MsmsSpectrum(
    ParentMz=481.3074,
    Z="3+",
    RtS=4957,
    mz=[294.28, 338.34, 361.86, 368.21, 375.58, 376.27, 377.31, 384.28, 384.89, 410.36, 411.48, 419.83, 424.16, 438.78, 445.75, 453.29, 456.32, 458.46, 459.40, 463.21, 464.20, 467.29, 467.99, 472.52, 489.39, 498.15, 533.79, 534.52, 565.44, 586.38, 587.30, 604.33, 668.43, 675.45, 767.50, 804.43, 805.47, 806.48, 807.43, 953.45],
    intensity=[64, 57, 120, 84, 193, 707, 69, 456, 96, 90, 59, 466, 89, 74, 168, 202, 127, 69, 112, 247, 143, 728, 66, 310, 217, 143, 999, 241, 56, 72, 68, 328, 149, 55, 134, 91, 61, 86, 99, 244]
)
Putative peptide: (+229.16)-IIPDVADLK(+229.16) (prob. 99%)
Modifications: a TMT 6/10/11-plex tag on the N-terminus and a TMT 6/10/11-plex tag on K9
Intensity explained: 54%
Cleavages seen: 7 of 8
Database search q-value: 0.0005
Protein match: Protein EFR3 homolog A (Efr3a, Q8BG67)
Species: Mus musculus
Measured neutral mass: 1440.900 Da
Residues the ladder does not order: I1-I2
Explained peaks: {"y1": 376.27, "y2": 489.39, "y3": 604.33, "y4": 675.45, "y4^2": 338.34, "y6^2": 445.75, "b2": 456.32, "b4": 668.43, "b5": 767.50, "b5^2": 384.28, "b6^2": 419.83, "b7": 953.45, "b8^2": 533.79, "y3-H2O": 586.38, "y1+i": 377.31}

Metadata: Organism: Mus musculus. Digestion: trypsin. These are CID spectra acquired on LTQ Orbitrap Velos. Fragments were measured at unit resolution, so match them within 0.5 m/z.